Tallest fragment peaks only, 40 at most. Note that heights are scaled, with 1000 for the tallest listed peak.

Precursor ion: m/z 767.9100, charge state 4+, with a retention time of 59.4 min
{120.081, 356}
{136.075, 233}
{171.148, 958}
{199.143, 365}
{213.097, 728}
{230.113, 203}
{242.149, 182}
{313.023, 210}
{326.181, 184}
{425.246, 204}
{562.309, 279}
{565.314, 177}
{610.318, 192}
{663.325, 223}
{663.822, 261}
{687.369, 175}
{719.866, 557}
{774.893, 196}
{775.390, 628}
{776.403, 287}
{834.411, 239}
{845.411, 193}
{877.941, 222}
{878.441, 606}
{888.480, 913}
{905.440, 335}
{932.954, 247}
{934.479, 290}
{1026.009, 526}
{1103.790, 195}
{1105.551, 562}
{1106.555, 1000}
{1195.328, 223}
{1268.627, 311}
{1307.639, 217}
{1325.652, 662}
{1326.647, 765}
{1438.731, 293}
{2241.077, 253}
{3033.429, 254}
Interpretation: VVGAETAFLIQALSTQLGYSLEDVHVIGH isolated at M+1 [highly likely]
Molecular formula: C139H219N35O43 | Monoisotopic mass: 3066.6026 Da | Share of listed intensity explained: 84% | Cleavages seen: 16 of 28 | From protein: Pancreatic lipase-related protein 2 (PNLIPRP2, P54317) | Residues: 142-170 | Measured neutral mass: 3067.611 Da (M+1 peak)
Ions assigned: {"imm. F": 120.081, "imm. Y": 136.075, "a2": 171.148, "b2": 199.143, "y2": 213.097, "int(TQ)": 230.113, "int(IQ)": 242.149, "y3": 326.181, "y4": 425.246, "y5": 562.309, "b7-H2O": 610.318, "y12 2+": 663.325, "y12 2+ isotope": 663.822, "y13 2+": 719.866, "y14-H2O 2+": 774.893, "b8": 775.390, "y7": 776.403, "y15 2+": 834.411, "y16 2+": 877.941, "y16 2+ isotope": 878.441, "b9": 888.480, "y8": 905.440, "y17 2+": 934.479, "y10": 1105.551, "y10 isotope": 1106.555, "y11": 1268.627, "y12-H2O": 1307.639, "y12": 1325.652, "y12 isotope": 1326.647, "y13": 1438.731}

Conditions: Sample: Homo sapiens. The data were collected using HCD fragmentation.